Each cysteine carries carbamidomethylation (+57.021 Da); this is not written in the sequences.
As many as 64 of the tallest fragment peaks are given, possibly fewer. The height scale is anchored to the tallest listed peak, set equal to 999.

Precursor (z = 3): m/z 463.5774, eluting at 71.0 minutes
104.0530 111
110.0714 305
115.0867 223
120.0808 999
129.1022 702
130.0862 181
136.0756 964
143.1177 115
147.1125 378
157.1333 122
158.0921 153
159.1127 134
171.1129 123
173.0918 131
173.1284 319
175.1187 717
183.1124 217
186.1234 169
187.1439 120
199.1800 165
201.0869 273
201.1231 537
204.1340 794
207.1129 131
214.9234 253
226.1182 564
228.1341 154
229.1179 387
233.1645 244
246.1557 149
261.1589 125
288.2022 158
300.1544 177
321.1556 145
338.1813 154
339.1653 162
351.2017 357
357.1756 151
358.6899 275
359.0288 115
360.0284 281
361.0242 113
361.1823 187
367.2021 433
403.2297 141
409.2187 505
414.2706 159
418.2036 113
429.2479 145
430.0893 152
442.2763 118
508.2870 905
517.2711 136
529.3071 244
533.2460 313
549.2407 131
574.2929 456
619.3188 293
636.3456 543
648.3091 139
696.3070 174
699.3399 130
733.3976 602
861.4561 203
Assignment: VEAEVGAPQVAYR
Confidence: high
PTMs: none; Precursor error: +0.6 ppm; Intensity explained: 43%; Backbone bonds with an ion: 9 of 12; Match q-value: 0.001; Observed mass: 1387.710 Da; Order taken from the database: V1-E2, E4-V5, G6-A7
Identified fragments: [(136.0756, "Y immonium"), (158.0921, "y1-NH3+"), (175.1187, "y1+"), (201.1231, "a2+"), (226.1182, "GAP internal"), (228.1341, "VGA internal"), (229.1179, "b2+"), (300.1544, "b3+"), (321.1556, "y2-NH3+"), (338.1813, "y2+"), (357.1756, "AEVG internal"), (358.6899, "y6-NH3++"), (367.2021, "y6++"), (409.2187, "y3+"), (508.2870, "y4+"), (619.3188, "y5-NH3+"), (636.3456, "y5+"), (733.3976, "y6+"), (861.4561, "y8+")]

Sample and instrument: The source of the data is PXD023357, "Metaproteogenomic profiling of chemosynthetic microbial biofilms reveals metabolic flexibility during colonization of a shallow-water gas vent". Recorded for this sample: organism: microbial mat metagenome (Epsilon- and Gammaproteobacteria); material: filamentous microbial biofilm; setting: shallow-water marine gas vent, about 3 m depth; extract: total protein, Laemmli buffer and urea, in-gel trypsin digest; method: label-free nanoLC-MS/MS, C18, Q Exactive HF, data-dependent acquisition. Enzyme used for proteolysis: trypsin.